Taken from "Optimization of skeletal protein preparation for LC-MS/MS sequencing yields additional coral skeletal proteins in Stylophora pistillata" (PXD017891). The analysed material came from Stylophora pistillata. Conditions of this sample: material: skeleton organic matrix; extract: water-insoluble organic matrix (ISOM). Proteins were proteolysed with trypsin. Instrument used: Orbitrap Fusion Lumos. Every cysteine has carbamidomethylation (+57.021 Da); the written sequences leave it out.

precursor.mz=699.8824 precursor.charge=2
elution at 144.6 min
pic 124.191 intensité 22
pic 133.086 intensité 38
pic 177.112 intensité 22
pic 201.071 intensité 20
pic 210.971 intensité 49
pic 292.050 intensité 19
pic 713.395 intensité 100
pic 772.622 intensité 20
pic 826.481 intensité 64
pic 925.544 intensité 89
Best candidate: GTDSLVLPAQELR
Match confidence: fairly confident
Also possible: -
Mods: none
Elemental formula: C60H103N17O21
Monoisotopic mass: 1397.7514 Da
Mass error: -0.9 ppm
Intensity explained: 57%
Backbone bonds with an ion: 3 of 12
Measured neutral mass: 1397.750 Da
Specificity: one end was not made by the enzyme
Order not shown by the fragments: G1-L5, P8-R13
Peak annotations: 713.395 is y6+; 826.481 is y7+; 925.544 is y8+